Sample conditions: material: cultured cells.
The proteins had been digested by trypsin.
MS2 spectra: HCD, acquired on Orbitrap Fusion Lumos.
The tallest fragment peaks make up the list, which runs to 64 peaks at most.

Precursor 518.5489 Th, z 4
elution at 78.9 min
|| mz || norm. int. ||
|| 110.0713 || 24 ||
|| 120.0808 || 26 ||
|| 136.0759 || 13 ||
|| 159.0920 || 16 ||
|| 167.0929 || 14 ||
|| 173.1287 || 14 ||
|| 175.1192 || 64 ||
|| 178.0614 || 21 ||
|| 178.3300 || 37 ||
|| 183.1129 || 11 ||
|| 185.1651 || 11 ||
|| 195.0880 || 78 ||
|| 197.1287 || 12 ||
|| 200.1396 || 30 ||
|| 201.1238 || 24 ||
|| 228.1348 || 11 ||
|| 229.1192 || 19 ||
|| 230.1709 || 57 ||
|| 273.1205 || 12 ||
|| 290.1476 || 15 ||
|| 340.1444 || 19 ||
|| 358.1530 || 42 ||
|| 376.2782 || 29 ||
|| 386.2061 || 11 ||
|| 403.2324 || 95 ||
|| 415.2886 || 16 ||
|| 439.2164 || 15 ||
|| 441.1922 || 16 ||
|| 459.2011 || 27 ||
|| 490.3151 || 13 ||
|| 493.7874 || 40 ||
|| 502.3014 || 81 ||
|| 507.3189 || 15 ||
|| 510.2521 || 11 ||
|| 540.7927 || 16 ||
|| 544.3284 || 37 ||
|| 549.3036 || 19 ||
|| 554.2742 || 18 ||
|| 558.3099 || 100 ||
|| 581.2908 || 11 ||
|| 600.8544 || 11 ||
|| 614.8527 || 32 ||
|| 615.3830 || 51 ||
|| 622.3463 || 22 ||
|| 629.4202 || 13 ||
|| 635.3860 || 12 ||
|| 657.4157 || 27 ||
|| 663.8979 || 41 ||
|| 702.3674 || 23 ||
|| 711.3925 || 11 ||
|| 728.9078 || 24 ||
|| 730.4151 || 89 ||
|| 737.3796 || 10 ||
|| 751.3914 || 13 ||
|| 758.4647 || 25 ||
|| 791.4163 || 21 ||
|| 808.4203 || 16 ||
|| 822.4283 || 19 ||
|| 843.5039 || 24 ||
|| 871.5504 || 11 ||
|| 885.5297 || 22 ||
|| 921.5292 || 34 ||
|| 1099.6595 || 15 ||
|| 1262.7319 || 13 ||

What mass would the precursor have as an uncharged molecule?
The calculation (m/z − 1.00728) × 4 returns 2070.166 Da.

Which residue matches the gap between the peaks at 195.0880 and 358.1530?
Gap 163.0650: tyrosine (Y), residue mass 163.0633.

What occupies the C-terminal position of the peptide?
Residue: arginine (R).

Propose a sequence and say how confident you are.
1. GHYTIGK[TMT6plex]EIIDLVLDR | 0.99

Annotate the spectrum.
175.1192 y1 +R, 290.1476 y2 +D, 403.2324 y3 +L, 502.3014 y4 +V, 615.3830 y5 +L, 730.4151 y6 +D, 843.5039 y7 +I, 195.0880 b2 +GH, 358.1530 b3 +Y, 459.2011 b4 +T, 493.7874 b7^2+ +IGK[TMT6plex], 558.3099 b8^2+ +E, 614.8527 b9^2+ +I, 728.9078 b11^2+ +ID, 273.1205 y2-17, 386.2061 y3-17, 340.1444 b3-18, 441.1922 b4-18, 554.2742 b5-18, 549.3036 b8-18^2+, 167.0929 a2, 201.1238 ID-28 internal, 229.1192 ID internal, 415.2886 GK[TMT6plex] internal, 544.3284 GK[TMT6plex]E internal, 629.4202 TIGK[TMT6plex] internal, 657.4157 IGK[TMT6plex]E internal, 110.0713 Imm-H, 136.0759 Imm-Y, 230.1709 tag ion

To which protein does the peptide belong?
Tubulin alpha-1A chain (TUBA1A, Q71U36), residues 106 to 121 (shared; other genes: 2).